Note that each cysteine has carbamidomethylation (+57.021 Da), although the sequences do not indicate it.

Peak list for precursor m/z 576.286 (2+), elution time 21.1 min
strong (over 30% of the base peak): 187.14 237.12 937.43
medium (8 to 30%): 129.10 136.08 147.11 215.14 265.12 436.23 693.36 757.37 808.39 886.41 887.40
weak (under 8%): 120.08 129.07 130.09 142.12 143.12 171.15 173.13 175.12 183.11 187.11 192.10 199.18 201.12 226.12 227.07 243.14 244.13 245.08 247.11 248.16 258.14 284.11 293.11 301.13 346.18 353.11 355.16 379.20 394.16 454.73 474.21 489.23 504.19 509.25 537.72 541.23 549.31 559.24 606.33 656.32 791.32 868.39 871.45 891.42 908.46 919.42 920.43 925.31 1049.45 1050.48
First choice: TIEDSGIGMTK
How sure: almost certain
Monoisotopic mass: 1150.5540 Da
Share of listed intensity explained: 59%
Cleavages seen: 9 of 10
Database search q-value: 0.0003
Neutral mass: 1150.557 Da
Specificity: one end was not made by the enzyme
Assigned peaks: 129.10 (y1-H2O) | 130.09 (y1-NH3) | 147.11 (y1) | 187.14 (a2) | 215.14 (b2) | 227.07 (int ED-H2O) | 243.14 (int IE) | 245.08 (int ED) | 248.16 (y2) | 258.14 (int SGI) | 379.20 (y3) | 436.23 (y4) | 549.31 (y5) | 606.33 (y6) | 693.36 (y7) | 808.39 (y8) | 886.41 (b9-H2O) | 919.42 (y9-H2O) | 937.43 (y9)

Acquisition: Conditions of this sample: organism: Plasmodium falciparum; strain: NF54; extract: streptavidin pull-down of biotinylated proteins; method: nanoLC-MS/MS Orbitrap Exploris 480 DDA positive mode. The proteins had been digested by trypsin. Fragmentation by HCD.